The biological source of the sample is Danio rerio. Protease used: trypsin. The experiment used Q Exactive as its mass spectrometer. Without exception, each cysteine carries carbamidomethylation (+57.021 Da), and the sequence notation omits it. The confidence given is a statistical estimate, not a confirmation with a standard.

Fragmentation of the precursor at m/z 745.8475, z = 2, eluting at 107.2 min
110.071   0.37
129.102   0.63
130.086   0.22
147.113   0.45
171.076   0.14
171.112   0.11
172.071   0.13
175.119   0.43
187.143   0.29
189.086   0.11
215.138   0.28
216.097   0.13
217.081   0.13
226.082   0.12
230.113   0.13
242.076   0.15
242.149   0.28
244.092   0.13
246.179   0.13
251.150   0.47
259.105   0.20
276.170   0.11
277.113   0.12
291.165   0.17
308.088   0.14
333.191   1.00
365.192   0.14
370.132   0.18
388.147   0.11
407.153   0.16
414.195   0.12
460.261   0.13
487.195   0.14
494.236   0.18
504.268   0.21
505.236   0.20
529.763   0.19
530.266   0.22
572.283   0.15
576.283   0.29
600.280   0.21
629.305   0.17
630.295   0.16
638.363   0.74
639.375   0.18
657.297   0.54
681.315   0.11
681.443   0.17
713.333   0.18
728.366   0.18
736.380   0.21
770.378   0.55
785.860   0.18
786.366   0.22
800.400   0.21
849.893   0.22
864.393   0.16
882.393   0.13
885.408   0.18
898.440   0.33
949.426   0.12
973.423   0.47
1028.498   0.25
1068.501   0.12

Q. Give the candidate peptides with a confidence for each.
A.
#1 LHNEYLQSTQNGS | 0.99

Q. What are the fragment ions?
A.
277.113 → y3
251.150 → b2
365.192 → b3
494.236 → b4
657.297 → b5
770.378 → b6
898.440 → b7
259.105 → y3-H2O
388.147 → y4-NH3
1068.501 → b9-H2O
629.305 → a5
407.153 → internal NEY
110.071 → imm H

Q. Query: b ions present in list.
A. b2, b3, b4, b5, b6 and b7.

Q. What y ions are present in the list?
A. y3.

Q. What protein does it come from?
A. Cysteine--tRNA ligase, cytoplasmic (cars1, E7FDV9), residues 812 to 824.

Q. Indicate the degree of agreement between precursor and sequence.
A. That is an error of +0.5 ppm, since the calculated m/z is 745.8471.